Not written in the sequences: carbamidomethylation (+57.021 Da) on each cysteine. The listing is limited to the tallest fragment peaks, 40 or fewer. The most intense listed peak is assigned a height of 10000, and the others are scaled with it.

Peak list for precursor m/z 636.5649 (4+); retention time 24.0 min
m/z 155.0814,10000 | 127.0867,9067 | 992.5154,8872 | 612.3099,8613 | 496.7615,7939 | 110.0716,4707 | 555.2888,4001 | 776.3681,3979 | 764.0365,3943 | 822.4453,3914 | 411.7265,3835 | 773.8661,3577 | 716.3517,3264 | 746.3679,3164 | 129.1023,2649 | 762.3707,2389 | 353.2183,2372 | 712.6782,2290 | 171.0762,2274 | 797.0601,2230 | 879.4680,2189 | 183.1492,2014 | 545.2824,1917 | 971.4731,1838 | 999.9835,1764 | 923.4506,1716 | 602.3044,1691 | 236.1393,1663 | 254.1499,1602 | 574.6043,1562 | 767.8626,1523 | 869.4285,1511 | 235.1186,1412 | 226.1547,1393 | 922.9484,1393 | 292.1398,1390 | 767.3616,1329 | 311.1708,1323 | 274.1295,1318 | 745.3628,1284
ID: GPVGPHGPP[+15.9949]GKDGTSGHP[+15.9949]GPIGP[+15.9949]P[+15.9949]GPR 0.35; else GPVGPHGPP[+15.9949]GKDGTSGHP[+15.9949]GPIGPP[+15.9949]GP[+15.9949]R 0.35; else something else 0.30
The fragments leave the site open.
Explained peaks, assuming the first: H immonium = 110.0716, a2 = 127.0867, b2 = 155.0814, int P[+15.9949]G = 171.0762, a3 = 226.1547, int PH = 235.1186, b3-H2O = 236.1393, b3 = 254.1499, int GPH = 292.1398, b4 = 311.1708, y8++ = 411.7265, y10++ = 496.7615, b6 = 545.2824, y5 = 555.2888, b19+++ = 574.6043, b7 = 602.3044, y6 = 612.3099, y22+++ = 712.6782, y15++ = 716.3517, y24+++ = 764.0365, b17-H2O++ = 767.3616, b17-NH3++ = 767.8626, y16++ = 773.8661, b17++ = 776.3681, y25+++ = 797.0601, y8 = 822.4453, b10 = 869.4285, y9 = 879.4680, y19++ = 922.9484, y19++ iso1 = 923.4506, y20++ = 971.4731, y10 = 992.5154, y21++ = 999.9835

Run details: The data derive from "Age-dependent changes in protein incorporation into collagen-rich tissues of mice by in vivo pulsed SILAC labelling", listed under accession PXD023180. Sample species: Mus musculus. Conditions of this sample: treatment: pulsed SILAC heavy lysine diet. Enzymatic digestion was performed using trypsin. These are HCD spectra.